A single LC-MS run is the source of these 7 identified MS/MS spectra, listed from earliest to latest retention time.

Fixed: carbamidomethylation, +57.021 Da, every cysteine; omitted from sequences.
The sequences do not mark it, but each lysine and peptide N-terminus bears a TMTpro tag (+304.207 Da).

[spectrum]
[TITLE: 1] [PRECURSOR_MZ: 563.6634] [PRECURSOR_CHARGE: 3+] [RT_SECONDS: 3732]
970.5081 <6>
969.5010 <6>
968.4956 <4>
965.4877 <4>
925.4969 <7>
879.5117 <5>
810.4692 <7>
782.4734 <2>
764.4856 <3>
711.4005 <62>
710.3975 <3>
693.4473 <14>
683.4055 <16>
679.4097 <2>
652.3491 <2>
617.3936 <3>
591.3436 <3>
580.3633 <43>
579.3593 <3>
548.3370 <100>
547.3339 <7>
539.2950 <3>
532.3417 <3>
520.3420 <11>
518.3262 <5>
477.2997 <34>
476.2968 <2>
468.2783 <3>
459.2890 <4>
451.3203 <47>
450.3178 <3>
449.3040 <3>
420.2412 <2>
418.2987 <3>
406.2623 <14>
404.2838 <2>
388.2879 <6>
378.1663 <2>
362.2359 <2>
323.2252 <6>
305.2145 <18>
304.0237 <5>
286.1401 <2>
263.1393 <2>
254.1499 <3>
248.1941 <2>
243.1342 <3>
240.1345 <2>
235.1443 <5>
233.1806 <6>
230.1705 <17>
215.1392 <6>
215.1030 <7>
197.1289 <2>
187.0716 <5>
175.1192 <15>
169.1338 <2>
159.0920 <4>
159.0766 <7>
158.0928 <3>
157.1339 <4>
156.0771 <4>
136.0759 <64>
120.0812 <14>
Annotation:
451.3203 y1 +K
580.3633 y2 +E
693.4473 y3 +I
764.4856 y4 +A
879.5117 y5 +N[Deamidated]
406.2623 b1 +T
477.2997 b2 +A
548.3370 b3 +A
711.4005 b4 +Y
810.4692 b5 +V
925.4969 b6 +N[Deamidated]
459.2890 b2-H2O
449.3040 a2
520.3420 a3
683.4055 a4
782.4734 a5
159.0766 internal N[Deamidated]A-CO
187.0716 internal N[Deamidated]A
215.1030 internal VN[Deamidated]
215.1392 internal IE-CO
235.1443 internal YV-CO
243.1342 internal IE
263.1393 internal YV
286.1401 internal VN[Deamidated]A
378.1663 internal YVN[Deamidated]
136.0759 Y immonium
305.2145 tag ion
Call: TAAYVN[Deamidated]AIEK
Chance of being right: 99%

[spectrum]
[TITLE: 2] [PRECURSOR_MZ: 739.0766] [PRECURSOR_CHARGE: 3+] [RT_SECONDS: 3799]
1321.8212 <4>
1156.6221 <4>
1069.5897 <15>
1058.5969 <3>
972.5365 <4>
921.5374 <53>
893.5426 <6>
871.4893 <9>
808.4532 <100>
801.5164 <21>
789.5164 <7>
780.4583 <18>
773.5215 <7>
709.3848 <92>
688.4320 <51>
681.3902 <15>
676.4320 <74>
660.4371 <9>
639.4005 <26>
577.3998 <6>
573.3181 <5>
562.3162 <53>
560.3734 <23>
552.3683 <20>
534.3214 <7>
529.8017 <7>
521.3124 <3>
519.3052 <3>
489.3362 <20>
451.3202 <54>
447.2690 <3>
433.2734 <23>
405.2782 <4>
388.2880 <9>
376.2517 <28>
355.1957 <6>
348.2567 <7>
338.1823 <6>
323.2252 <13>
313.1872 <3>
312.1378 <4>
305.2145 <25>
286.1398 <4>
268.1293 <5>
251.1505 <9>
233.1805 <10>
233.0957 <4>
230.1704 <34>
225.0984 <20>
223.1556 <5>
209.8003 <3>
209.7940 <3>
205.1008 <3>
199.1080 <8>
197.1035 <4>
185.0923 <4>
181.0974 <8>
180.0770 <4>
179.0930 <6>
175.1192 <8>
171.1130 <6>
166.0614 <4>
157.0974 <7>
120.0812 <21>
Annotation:
451.3202 y1 +K
552.3683 y2 +T
639.4005 y3 +S
871.4893 y5 +MT
972.5365 y6 +T
1069.5897 y7 +P
1156.6221 y8 +S
433.2734 b1 +Q
562.3162 b2 +E
709.3848 b3 +F
808.4532 b4 +V
921.5374 b5 +I
1058.5969 b6 +H
529.8017 b6++
573.3181 b7++ +S
405.2782 a1
534.3214 a2
681.3902 a3
780.4583 a4
893.5426 a5
157.0974 internal SP-CO
171.1130 internal PT-CO
181.0974 internal PT-H2O
185.0923 internal SP
197.1035 internal HS-CO
199.1080 internal PT
205.1008 internal TM-CO
223.1556 internal IH-CO
225.0984 internal HS
233.0957 internal TM
251.1505 internal IH
268.1293 internal SPT-H2O
286.1398 internal SPT
338.1823 internal IHS
120.0812 F immonium
305.2145 tag ion
Call: QEFVIHSPTMTSTK as its M+1 isotope
Chance of being right: 99%

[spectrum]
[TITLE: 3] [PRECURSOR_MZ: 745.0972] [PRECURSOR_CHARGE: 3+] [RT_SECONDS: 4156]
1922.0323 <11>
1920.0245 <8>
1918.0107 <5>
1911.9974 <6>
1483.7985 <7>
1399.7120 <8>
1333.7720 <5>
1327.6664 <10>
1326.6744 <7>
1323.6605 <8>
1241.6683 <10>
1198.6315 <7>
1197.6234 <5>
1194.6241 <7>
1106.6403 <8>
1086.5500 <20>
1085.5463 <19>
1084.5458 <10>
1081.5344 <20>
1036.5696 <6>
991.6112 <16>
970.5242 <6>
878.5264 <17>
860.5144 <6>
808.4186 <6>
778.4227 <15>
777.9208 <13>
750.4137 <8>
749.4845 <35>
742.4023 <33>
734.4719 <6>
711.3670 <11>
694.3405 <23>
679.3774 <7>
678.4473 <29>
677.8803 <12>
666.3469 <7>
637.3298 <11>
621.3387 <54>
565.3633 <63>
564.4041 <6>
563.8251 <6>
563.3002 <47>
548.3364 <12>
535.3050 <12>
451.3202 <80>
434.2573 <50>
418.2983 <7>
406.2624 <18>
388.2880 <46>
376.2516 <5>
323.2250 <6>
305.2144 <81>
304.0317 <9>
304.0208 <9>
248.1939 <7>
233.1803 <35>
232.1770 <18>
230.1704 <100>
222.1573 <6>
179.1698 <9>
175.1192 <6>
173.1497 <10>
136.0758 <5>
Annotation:
451.3202 y1 +K
565.3633 y2 +N
678.4473 y3 +L
749.4845 y4 +A
878.5264 y5 +E
991.6112 y6 +I
1106.6403 y7 +D
434.2573 b1 +E
563.3002 b2 +E
694.3405 b3 +M
563.8251 b4++ +K
1241.6683 b5 +D
621.3387 b5++
677.8803 b6++ +I
1483.7985 b7 +E
742.4023 b7++
777.9208 b8++ +A
548.3364 y2-NH3
860.5144 y5-H2O
406.2624 a1
535.3050 a2
666.3469 a3
679.3774 internal MKD
808.4186 internal EMKD
305.2144 tag ion
778.4227 b8++ isotope
Call: EEMKDIEALNK as its M+1 isotope
Chance of being right: 99%

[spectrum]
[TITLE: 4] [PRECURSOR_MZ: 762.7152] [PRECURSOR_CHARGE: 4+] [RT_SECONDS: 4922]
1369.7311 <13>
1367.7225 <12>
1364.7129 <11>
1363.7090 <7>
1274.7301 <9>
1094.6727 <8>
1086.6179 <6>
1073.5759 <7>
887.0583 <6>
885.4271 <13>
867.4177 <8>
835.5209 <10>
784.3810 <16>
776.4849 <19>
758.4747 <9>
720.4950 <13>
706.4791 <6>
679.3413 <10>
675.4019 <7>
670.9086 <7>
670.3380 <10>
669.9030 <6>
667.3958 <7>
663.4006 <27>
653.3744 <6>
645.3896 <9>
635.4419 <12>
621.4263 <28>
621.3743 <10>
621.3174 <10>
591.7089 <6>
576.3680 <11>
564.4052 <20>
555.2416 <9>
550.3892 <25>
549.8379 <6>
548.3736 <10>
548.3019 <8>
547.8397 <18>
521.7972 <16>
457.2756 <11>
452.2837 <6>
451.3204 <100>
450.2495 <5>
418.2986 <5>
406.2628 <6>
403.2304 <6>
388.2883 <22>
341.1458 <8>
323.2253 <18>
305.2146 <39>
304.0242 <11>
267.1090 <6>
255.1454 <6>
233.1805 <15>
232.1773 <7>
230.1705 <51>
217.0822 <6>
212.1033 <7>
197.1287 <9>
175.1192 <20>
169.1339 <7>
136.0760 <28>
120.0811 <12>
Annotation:
451.3204 y1 +K
550.3892 y2 +V
621.4263 y3 +A
720.4950 y4 +V
835.5209 y5 +D
1274.7301 y9
1094.6727 b4
547.8397 b4++
621.3743 b5++ +F
670.9086 b6++ +V
887.0583 b7++ +K
591.7089 b7+++
341.1458 internal PEN
555.2416 internal PENVD
758.4747 internal VKPE
120.0811 F immonium
305.2146 tag ion
Call: KLEDFVKPENVDVAVK as its M+1 isotope
Chance of being right: 99%

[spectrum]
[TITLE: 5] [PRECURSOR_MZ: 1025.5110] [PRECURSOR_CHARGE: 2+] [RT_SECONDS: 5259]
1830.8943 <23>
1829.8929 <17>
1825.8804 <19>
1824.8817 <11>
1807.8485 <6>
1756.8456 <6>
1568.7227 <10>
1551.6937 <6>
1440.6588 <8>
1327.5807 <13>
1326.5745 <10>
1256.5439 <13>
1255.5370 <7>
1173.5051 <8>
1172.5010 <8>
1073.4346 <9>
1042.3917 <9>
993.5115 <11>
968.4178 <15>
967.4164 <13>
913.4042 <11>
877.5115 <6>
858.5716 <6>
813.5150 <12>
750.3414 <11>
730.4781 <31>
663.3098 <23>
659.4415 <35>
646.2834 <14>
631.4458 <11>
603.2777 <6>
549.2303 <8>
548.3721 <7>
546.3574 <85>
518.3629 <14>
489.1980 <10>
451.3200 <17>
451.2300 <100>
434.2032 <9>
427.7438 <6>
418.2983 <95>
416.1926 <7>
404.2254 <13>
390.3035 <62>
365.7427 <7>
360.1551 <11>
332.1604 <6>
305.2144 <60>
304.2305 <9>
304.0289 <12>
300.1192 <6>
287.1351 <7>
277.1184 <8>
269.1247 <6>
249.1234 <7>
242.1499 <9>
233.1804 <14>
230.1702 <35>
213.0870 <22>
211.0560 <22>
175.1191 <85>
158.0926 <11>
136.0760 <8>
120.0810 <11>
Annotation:
175.1191 y1 +R
451.2300 y3 +FE
663.3098 y5 +PD
750.3414 y6 +S
913.4042 y7 +Y
1073.4346 y8 +C
1172.5010 y9 +V
418.2983 b1 +L
546.3574 b2 +Q
659.4415 b3 +L
730.4781 b4 +A
877.5115 b5 +M[Oxidation]
158.0926 y1-NH3
287.1351 y2-NH3
434.2032 y3-NH3
549.2303 y4-NH3
646.2834 y5-NH3
1255.5370 y10-CH4SO
1326.5745 y11-CH4SO
813.5150 b5-CH4SO
390.3035 a1
518.3629 a2
631.4458 a3
213.0870 internal PD
242.1499 internal QL
249.1234 internal FE-CO
277.1184 internal FE
300.1192 internal SPD
360.1551 internal PDF
489.1980 internal PDFE
120.0810 F immonium
136.0760 Y immonium
305.2144 tag ion
1173.5051 y9 isotope
1256.5439 y10-CH4SO isotope
1327.5807 y11-CH4SO isotope
Call: LQLAM[Oxidation]VCYSPDFER as its M+1 isotope
Chance of being right: 99%

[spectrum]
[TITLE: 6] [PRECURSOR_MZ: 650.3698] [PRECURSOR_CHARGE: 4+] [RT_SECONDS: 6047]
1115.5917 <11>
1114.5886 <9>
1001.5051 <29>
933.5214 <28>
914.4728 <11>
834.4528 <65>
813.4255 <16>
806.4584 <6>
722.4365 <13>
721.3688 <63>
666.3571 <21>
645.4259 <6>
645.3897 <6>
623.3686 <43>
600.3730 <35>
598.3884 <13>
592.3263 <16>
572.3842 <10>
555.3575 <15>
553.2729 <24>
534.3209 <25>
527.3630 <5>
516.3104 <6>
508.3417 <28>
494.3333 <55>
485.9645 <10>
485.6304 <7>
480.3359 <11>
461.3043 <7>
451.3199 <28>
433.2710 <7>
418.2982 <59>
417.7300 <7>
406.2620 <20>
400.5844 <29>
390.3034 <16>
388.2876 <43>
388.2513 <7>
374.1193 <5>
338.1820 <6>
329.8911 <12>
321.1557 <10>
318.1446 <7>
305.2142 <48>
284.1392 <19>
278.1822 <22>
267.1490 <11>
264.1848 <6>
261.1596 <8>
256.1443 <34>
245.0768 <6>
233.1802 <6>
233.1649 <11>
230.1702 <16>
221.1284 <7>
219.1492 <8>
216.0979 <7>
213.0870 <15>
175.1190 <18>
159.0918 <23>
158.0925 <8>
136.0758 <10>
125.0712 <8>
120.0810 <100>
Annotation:
175.1190 y1 +R
338.1820 y2 +Y
553.2729 y4 +SQ
666.3571 y5 +L
813.4255 y6 +F
914.4728 y7 +T
1001.5051 y8 +S
1114.5886 y9 +L
418.2982 b1 +I
555.3575 b2 +H
278.1822 b2++
494.3333 b3++ +K
329.8911 b3+++
600.3730 b5++ +PD
400.5844 b5+++
158.0925 y1-NH3
321.1557 y2-NH3
390.3034 a1
527.3630 a2
213.0870 internal PD
216.0979 internal SQ
233.1649 internal FL-CO
256.1443 internal PW-CO
261.1596 internal FL
284.1392 internal PW
645.3897 internal KPD
120.0810 F immonium
136.0758 Y immonium
159.0918 W immonium
305.2142 tag ion
1115.5917 y9 isotope
Call: IHKPDPWLSTFLSQYR as its M+2 isotope
Chance of being right: 99%

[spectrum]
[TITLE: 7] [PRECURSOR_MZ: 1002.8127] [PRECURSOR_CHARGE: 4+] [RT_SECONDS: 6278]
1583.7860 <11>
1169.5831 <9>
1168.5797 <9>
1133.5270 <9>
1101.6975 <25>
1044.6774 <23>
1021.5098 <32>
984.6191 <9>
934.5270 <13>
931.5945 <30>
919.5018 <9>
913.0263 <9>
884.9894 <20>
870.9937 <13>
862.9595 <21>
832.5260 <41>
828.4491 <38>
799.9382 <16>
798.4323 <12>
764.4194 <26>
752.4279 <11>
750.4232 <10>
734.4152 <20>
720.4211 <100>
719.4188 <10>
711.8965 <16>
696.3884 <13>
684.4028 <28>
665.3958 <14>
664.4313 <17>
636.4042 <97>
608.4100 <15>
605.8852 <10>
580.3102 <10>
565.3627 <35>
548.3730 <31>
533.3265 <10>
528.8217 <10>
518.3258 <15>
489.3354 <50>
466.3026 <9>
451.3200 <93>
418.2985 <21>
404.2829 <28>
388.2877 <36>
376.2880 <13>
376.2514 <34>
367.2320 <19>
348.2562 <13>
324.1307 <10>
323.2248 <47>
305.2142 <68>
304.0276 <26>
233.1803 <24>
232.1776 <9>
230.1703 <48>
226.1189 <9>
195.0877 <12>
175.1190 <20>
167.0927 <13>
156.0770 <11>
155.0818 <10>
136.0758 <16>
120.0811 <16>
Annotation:
451.3200 y1 +K
720.4211 y4 +PGD
913.0263 y12++
376.2514 b1 +A
489.3354 b2 +L
636.4042 b3 +F
832.5260 b5 +PV
931.5945 b6 +V
1044.6774 b7 +L
1101.6975 b8 +G
684.4028 b10++ +HE
764.4194 b11++ +C
799.9382 b12++ +A
828.4491 b13++ +G
884.9894 b14++ +I
934.5270 b15++ +V
348.2562 a1
608.4100 a3
155.0818 internal GP
167.0927 internal GH-CO
195.0877 internal GH
324.1307 internal GHE
466.3026 internal PVVLG
120.0811 F immonium
305.2142 tag ion
Call: ALFPVVLGHECAGIVESVGPGVTNFKPGDK as its M+1 isotope
Chance of being right: 99%

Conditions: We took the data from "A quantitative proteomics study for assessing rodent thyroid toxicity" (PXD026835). Biological source: Rattus norvegicus. The sample: strain: Wistar (RjHan:WI), male; material: liver; fraction: 1. Protease for the digest: trypsin. The measurements used Q Exactive HF as the mass spectrometer and HCD for fragmentation.